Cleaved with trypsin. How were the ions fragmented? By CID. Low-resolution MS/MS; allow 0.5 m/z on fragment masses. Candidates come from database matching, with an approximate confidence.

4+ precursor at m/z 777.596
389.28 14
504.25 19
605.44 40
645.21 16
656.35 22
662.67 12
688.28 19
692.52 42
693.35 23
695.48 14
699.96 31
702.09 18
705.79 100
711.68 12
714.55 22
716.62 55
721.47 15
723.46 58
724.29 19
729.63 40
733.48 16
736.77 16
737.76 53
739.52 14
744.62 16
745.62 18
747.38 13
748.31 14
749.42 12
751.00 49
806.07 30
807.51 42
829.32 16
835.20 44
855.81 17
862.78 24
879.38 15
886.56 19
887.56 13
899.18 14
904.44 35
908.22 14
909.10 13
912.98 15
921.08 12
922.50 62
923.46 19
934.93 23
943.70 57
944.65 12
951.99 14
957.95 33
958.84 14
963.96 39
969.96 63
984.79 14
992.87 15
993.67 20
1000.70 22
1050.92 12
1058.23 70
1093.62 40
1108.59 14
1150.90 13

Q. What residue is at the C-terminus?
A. Arginine, R.

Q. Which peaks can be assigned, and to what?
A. y3+ +TIR = 389.28, y5+ +TD = 605.44, y6+ +S = 692.52, y7+ +D = 807.51, y8+ +D = 922.50, y10+ +DA = 1108.59, y26+++ = 969.96, b8+ = 879.38, b16++ = 908.22, b17++ +A = 943.70, b18++ +N = 1000.70, b19++ +D = 1058.23, b19+++ = 705.79, b20++ +A = 1093.62, b20+++ = 729.63, b23+++ +DDS = 835.20, b16-H2O++ = 899.18, y4+ or b9++ = 504.25, y22+++ or b22+++ = 806.07, y18++ or y9+ = 993.67, y8+ isotope = 923.46

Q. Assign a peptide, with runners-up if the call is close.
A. LSFESEGEKDFSKENSANDADDSTDTIR, very high, 99%

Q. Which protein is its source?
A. Voltage-gated inwardly rectifying potassium channel KCNH7 (Kcnh7, Q9ER47, Mus musculus), residues 890 to 917.

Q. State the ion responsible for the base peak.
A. The identity of the m/z 705.79 peak is b19+++: the first 19 residues (LSFESEGEKDFSKENSAND), charge 3+.

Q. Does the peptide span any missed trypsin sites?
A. 2 found, after K9 and K13.